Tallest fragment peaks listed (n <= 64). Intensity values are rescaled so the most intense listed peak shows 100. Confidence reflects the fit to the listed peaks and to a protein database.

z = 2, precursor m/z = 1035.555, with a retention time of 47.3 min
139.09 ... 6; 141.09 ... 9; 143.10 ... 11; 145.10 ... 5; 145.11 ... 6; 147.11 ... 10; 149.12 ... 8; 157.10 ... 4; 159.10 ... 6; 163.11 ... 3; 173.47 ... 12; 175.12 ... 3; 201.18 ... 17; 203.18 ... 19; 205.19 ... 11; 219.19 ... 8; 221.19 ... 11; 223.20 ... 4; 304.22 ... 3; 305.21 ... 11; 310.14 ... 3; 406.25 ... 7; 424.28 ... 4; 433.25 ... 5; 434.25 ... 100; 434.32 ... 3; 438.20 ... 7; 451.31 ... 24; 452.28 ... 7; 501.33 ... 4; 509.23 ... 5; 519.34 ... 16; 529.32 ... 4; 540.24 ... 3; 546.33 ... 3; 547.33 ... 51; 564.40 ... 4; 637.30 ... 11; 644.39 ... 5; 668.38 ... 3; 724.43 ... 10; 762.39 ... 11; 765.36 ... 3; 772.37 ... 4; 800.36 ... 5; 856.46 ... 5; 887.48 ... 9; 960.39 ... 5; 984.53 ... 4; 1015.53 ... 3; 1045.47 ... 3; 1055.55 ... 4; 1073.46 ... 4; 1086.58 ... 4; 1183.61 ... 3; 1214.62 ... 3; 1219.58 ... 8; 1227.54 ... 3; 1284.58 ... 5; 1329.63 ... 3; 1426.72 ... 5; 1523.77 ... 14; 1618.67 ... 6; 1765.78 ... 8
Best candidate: [iTRAQ8plex]-ELPPDQAQYC[Carbamidomethyl]IK[iTRAQ8plex]
Confidence: 99%
Mods: an iTRAQ 8-plex tag on the N-terminus, carbamidomethylation on C10 and an iTRAQ 8-plex tag on K12; Bond coverage: 10 of 11; Protein match: F-actin cross-linking protein (ACTN2, F1RHL9); Residues: 853-864; Species: Sus scrofa; Measured neutral mass: 2069.095 Da; Order not shown by the fragments: P4-D5
Peaks accounted for: tag ion 305.21, a1 406.25, b1 434.25, internal-PPDQ 438.20, y1 451.31, internal-PPDQA 509.23, a2 519.34, b2-H2O 529.32, b2 547.33, y2 564.40, b3 644.39, y3 724.43, y10(2+) 762.39, b5 856.46, y4 887.48, b6 984.53, y5 1015.53, b7 1055.55, y6 1086.58, b8 1183.61, y7 1214.62, b9-NH3 1329.63, y9 1426.72, y10 1523.77

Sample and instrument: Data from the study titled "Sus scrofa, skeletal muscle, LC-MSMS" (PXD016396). The sample is from Sus scrofa domesticus. Recorded for this sample: run type: fraction series; strain: Duroc x Landrace x Large White crossbred; material: longissimus dorsi skeletal muscle; multiplexed diets: control (1.31% lysine), lysine deficiency (0.83% lysine), lysine rescue, pooled reference; fraction: 10. The peptides come from proteins digested with trypsin. MS instrument: Orbitrap Fusion | fragmentation: HCD.